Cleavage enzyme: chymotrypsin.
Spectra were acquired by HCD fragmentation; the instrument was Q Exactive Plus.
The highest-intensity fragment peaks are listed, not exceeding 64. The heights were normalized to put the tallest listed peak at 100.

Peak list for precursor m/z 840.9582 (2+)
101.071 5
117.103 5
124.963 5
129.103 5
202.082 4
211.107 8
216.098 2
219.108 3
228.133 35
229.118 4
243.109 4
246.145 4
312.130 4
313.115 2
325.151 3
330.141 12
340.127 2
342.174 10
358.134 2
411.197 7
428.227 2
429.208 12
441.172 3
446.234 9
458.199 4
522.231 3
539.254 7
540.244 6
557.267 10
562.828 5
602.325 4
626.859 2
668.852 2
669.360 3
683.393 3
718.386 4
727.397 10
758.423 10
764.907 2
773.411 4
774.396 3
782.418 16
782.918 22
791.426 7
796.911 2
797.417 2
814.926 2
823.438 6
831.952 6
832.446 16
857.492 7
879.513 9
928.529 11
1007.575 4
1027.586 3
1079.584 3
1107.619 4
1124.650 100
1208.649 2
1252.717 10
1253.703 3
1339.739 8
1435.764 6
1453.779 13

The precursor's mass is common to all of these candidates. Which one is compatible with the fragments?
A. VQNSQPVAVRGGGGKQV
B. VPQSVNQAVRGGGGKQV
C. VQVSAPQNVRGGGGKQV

Answer: A

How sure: 0.99
Peak annotations: 246.145 = y2; 602.325 = y7; 758.423 = y8; 857.492 = y9; 928.529 = y10; 1027.586 = y11; 1124.650 = y12; 562.828 = y12++; 1252.717 = y13; 626.859 = y13++; 1339.739 = y14; 1453.779 = y15; 727.397 = y15++; 791.426 = y16++; 228.133 = b2; 342.174 = b3; 429.208 = b4; 557.267 = b5; 1079.584 = b10; 1435.764 = b15; 718.386 = b15++; 782.418 = b16++; 229.118 = y2-NH3; 1107.619 = y12-NH3; 782.918 = y16-NH3++; 211.107 = b2-NH3; 325.151 = b3-NH3; 411.197 = b4-H2O; 539.254 = b5-H2O; 540.244 = b5-NH3; 773.411 = b16-H2O++; 831.952 = prec-H2O++; 832.446 = prec-NH3++; 202.082 = internal NS; 216.098 = internal SQ; 243.109 = internal QN; 312.130 = internal QNS-H2O; 330.141 = internal QNS; 458.199 = internal QNSQ; 101.071 = Q immonium